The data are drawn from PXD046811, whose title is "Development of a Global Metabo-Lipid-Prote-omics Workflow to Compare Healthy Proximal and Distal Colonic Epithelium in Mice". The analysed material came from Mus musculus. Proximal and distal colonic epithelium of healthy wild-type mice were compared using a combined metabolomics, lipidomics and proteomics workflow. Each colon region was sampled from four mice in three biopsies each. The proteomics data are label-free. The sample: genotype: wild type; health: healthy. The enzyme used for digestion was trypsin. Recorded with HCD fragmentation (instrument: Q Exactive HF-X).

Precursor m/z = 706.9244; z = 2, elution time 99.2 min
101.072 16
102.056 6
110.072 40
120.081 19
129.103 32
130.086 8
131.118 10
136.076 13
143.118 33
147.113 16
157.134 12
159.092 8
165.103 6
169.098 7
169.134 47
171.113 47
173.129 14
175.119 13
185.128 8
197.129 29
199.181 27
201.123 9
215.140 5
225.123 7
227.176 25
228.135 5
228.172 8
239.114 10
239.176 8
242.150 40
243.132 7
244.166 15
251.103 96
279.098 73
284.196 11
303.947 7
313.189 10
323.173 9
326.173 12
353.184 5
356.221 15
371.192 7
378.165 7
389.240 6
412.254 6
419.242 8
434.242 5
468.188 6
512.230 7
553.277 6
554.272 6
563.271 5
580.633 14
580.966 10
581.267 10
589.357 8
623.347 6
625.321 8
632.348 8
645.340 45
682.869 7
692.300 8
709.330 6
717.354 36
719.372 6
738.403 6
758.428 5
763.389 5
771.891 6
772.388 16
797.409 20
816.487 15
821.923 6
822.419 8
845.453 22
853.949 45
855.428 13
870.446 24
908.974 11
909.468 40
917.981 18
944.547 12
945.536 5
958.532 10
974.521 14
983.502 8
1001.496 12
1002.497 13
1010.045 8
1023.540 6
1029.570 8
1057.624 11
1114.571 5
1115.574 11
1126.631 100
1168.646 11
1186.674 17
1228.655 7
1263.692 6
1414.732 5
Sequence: ILELQVQSILEK, 90%
Mods: none
Precursor mass error: +4.0 ppm
Bonds covered: 7 of 11
Taxon: Mus musculus
Observed mass: 1411.834 Da
Order taken from the database: V6-Q7, S8-I9, L10-E11
Annotation: y1-H2O (129.103), a2 (199.181), b2 (227.176), y10 (1186.674), Imm-Q (101.072), y1 (147.113), b3 (356.221), y7 (816.487), y8 (944.547), y9 (1057.624), y1-NH3 (130.086), y5 (589.357), y3 (389.240), Imm-E (102.056)
Looks chimeric with: DYVPVEGELLFHPGETWK (3+, m/z 706.02): b2 (279.098), b3 (378.165), y3 (434.242), y6 (717.354), y9 (1114.571)